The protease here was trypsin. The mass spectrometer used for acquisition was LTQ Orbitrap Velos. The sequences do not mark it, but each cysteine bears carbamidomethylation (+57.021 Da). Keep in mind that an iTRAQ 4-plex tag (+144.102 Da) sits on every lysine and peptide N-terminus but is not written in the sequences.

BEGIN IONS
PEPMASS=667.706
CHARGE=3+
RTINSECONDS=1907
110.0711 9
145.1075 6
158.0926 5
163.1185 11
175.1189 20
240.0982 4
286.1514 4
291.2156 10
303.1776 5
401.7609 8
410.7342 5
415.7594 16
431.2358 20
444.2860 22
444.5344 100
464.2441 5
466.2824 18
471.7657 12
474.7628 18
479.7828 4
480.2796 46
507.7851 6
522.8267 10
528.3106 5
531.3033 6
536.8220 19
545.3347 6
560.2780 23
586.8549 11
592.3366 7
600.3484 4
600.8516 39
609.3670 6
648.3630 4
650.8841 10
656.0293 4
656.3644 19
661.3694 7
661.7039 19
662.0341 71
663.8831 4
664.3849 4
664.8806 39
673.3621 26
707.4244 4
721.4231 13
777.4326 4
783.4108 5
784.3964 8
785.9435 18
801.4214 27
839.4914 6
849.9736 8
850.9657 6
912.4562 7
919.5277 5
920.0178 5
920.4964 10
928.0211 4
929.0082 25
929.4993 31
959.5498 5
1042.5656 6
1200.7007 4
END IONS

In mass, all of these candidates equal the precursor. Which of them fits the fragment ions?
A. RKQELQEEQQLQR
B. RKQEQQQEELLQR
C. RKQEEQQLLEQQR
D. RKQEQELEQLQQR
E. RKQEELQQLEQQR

Select E (RKQEELQQLEQQR).

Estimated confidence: 99%
Labelled peaks: 158.0926 (y1-NH3); 175.1189 (y1); 286.1514 (y2-NH3); 303.1776 (y2); 415.7594 (b4^2+); 431.2358 (y3); 471.7657 (b5-NH3^2+); 480.2796 (b5^2+); 528.3106 (b6-NH3^2+); 536.8220 (b6^2+); 560.2780 (y4); 592.3366 (b7-NH3^2+); 600.8516 (b7^2+); 656.3644 (b8-NH3^2+); 661.7039 (prec-H2O^3+); 662.0341 (prec-NH3^3+); 664.8806 (b8^2+); 673.3621 (y5); 721.4231 (b9^2+); 777.4326 (b10-NH3^2+); 783.4108 (y6-H2O); 784.3964 (y6-NH3); 785.9435 (b10^2+); 801.4214 (y6); 849.9736 (b11^2+); 912.4562 (y7-NH3); 959.5498 (b5); 1042.5656 (y8); 1200.7007 (b7)